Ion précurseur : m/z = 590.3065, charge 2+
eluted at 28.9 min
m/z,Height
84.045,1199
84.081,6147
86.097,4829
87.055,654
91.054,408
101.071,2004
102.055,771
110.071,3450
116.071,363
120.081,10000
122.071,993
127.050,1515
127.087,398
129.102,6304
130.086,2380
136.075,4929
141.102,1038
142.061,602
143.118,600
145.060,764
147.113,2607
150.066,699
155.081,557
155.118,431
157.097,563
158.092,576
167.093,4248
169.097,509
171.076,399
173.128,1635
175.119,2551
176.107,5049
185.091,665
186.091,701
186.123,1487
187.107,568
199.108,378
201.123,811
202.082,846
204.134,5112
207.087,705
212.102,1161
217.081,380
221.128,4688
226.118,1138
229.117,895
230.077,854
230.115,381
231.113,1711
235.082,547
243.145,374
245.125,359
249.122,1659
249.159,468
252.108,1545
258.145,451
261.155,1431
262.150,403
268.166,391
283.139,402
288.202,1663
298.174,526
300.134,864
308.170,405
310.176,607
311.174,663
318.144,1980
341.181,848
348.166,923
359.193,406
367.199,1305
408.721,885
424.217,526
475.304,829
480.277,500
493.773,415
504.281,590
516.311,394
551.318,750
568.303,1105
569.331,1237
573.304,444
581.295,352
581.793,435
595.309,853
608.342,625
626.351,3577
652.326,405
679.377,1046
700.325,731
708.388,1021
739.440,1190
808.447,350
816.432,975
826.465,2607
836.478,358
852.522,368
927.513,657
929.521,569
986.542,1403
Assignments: [(84.081, "K-NH3 immonium"), (86.097, "L/I immonium"), (87.055, "N immonium"), (129.102, "y(1)-H2O"), (130.086, "y(1)-NH3"), (136.075, "Y immonium"), (145.060, "a(1)"), (147.113, "y(1)"), (186.123, "y(2)-H2O"), (187.107, "y(2)-NH3"), (202.082, "a(2)"), (204.134, "y(2)"), (230.077, "b(2)"), (367.199, "y(3)"), (480.277, "y(4)"), (504.281, "y(9)²⁺"), (581.295, "precursor-H2O²⁺"), (581.793, "precursor-NH3²⁺"), (595.309, "y(5)"), (700.325, "b(6)"), (708.388, "y(6)"), (836.478, "y(7)")]
Shortlist:
1. (+57.02)-DGNKLDLYGK - 0.80
2. D(+57.02)GNKLDLYGK - 0.10
The peaks do not settle the modification site.
Precursor neutral mass: 1178.598 Da

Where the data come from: The sample was taken from Escherichia coli. The protein sample was treated with trypsin for digestion. MS/MS on Q Exactive, fragmentation by HCD.